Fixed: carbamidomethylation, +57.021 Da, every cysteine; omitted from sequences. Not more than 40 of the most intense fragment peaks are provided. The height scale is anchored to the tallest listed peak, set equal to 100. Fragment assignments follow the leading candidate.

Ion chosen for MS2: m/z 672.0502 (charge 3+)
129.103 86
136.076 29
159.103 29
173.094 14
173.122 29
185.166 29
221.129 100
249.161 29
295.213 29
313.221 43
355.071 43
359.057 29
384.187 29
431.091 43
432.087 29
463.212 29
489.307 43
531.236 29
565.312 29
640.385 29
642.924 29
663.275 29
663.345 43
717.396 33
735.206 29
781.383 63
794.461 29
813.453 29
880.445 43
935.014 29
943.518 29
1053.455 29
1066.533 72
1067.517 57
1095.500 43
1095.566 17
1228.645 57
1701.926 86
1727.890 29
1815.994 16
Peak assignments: 717.40 = y6, 1701.93 = y15, 943.52 = y17++ +AL, 313.22 = b3 +KAL, 249.16 = b5++ +PS, 935.01 = y17-NH3++, 295.21 = b3-H2O, 640.39 = b12-H2O++
Proposed peptide: KALPSPVTVEKFEVSINR [low]

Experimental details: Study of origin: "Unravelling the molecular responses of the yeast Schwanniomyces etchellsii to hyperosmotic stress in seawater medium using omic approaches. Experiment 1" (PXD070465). Schwanniomyces etchellsii was grown in freshwater-based (YPD) or seawater-based (SW-YPD) medium and sampled at different growth stages. Proteomes were compared to find molecular features behind its halotolerance. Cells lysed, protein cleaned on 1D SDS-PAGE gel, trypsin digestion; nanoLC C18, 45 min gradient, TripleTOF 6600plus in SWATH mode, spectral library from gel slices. Sample details: organism: Schwanniomyces etchellsii; strain: CECT 11406; material: yeast cells. The proteins were cleaved with trypsin. Instrument of acquisition: TripleTOF 6600+.